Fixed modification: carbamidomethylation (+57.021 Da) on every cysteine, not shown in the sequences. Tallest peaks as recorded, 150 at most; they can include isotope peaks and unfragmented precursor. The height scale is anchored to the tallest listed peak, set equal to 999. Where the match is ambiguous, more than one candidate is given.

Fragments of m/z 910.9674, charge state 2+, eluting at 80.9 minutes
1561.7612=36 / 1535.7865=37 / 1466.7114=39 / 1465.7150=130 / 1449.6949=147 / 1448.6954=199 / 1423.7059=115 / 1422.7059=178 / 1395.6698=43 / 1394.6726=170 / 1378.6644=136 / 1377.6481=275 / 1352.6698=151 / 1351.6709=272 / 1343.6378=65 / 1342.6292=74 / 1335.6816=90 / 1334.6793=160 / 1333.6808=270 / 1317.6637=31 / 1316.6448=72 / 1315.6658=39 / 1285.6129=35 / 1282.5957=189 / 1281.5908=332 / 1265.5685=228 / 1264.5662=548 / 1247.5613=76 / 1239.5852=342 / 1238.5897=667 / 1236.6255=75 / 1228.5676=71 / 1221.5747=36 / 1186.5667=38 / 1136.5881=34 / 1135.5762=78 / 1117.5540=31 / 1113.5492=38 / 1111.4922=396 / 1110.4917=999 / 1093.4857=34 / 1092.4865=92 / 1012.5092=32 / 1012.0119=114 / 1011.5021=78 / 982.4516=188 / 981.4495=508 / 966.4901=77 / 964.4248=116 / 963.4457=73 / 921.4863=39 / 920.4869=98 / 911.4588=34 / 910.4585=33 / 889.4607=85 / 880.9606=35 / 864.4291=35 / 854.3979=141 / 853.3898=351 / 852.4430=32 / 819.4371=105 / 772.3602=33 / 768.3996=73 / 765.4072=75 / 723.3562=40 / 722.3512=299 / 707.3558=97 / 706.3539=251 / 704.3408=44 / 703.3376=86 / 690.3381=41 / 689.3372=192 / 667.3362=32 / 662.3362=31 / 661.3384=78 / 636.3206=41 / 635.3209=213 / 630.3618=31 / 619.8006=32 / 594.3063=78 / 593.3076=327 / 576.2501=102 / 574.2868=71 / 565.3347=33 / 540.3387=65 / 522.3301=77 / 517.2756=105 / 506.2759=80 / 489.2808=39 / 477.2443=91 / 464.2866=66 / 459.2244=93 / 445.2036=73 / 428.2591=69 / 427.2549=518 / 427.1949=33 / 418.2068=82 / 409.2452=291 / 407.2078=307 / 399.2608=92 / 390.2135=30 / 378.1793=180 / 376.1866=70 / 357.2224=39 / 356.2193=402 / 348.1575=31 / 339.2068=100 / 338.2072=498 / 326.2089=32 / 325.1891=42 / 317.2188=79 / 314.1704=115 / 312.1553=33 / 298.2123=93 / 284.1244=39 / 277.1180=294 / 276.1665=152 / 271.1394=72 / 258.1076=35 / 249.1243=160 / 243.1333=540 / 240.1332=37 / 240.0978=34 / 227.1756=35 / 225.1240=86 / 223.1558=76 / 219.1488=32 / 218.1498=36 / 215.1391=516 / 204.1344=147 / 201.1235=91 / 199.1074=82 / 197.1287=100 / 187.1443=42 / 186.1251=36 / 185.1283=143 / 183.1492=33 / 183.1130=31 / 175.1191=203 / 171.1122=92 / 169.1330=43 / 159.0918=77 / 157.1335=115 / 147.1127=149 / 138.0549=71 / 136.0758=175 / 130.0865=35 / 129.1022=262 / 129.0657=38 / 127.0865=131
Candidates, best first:
1. EIRAIKEQMESVMTR, probability 90%
Elemental formula: C75H133N23O25S2; Precursor error: -4.5 ppm; Intensity explained: 38%; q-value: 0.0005
Peak identities:
* 175.12 = y1
* 215.14 = a2
* 225.12 = b2-H2O
* 243.13 = b2
* 276.17 = y2
* 407.21 = y3
* 427.19 = y7++
* 506.28 = y4
* 593.31 = y5
* 594.31 = y5 M+1
* 619.80 = y10++
* 667.34 = y11-H2O++
* 703.34 = y12-NH3++
* 722.35 = y6
* 723.36 = y6 M+1
* 853.39 = y7
* 854.40 = y7 M+1
* 963.45 = y8-H2O
* 964.42 = y8-NH3
* 981.45 = y8
* 982.45 = y8 M+1
* 1092.49 = y9-H2O
* 1093.49 = y9-H2O M+1
* 1110.49 = y9
* 1111.49 = y9 M+1
* 1238.59 = y10
* 1239.59 = y10 M+1
* 1315.67 = b11
* 1351.67 = y11
* 1352.67 = y11 M+1
* 1422.71 = y12
* 1423.71 = y12 M+1

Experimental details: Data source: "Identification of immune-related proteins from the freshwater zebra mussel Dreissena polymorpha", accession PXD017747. Sample origin: Dreissena polymorpha. Proteins were cut into peptides with trypsin. Measured on Q Exactive HF.